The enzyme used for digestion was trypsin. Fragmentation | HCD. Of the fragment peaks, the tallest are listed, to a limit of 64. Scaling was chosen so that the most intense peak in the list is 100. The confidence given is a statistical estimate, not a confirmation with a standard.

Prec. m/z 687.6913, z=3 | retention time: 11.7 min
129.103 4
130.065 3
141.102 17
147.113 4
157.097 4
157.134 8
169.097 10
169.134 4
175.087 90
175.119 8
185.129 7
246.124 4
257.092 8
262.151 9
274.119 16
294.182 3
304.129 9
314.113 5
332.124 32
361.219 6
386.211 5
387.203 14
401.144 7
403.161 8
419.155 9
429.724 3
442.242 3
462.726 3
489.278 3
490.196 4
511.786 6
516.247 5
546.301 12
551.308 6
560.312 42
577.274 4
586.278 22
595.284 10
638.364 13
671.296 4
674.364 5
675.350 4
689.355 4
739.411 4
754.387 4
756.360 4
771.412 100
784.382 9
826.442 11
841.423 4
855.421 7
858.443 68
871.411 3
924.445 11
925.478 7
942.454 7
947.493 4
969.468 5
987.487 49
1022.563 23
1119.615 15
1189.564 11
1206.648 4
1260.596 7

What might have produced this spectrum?
APPGSSSSIASPPVSTPVTGHK
Match probability: 99%
Other candidates: nothing close

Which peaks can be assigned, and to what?
- y1-18, 129.103
- a2, 141.102
- y1, 147.113
- b2, 169.097
- y5-18^2, 262.151
- PPV internal, 294.182
- y4, 442.242
- y10^2, 511.786
- y11-18^2, 551.308
- y11^2, 560.312
- y6, 638.364
- b8, 671.296
- y7, 739.411
- b9, 784.382
- y8, 826.442
- b10, 855.421
- b11-18, 924.445
- b11, 942.454
- y10, 1022.563
- y11, 1119.615
- y12, 1206.648

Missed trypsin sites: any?
None.

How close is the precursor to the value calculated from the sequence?
The theoretical m/z is 687.6919, which gives an error of -0.9 ppm.